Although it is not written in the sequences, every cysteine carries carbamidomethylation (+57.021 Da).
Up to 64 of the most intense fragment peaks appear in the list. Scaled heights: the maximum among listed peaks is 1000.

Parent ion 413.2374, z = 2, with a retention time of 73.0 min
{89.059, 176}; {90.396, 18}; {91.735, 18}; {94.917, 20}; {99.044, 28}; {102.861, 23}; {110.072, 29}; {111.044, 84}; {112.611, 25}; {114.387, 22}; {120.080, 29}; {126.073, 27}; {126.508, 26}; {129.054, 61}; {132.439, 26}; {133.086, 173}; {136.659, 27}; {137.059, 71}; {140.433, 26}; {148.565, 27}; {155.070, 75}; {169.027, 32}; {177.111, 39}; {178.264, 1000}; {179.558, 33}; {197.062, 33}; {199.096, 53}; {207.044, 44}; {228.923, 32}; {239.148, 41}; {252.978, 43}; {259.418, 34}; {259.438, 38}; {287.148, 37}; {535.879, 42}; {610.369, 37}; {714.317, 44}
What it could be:
* QSLKGHR | 0.60
Measured neutral mass: 824.460 Da
Peak identities: 610.37 (y5), 110.07 (Imm-H)

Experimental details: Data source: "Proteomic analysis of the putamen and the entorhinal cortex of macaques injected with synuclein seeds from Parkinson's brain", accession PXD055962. Recorded for this sample: organism: Papio (baboon). Protein cleavage by trypsin. The spectra come from Orbitrap Fusion Lumos, and fragmentation was by HCD.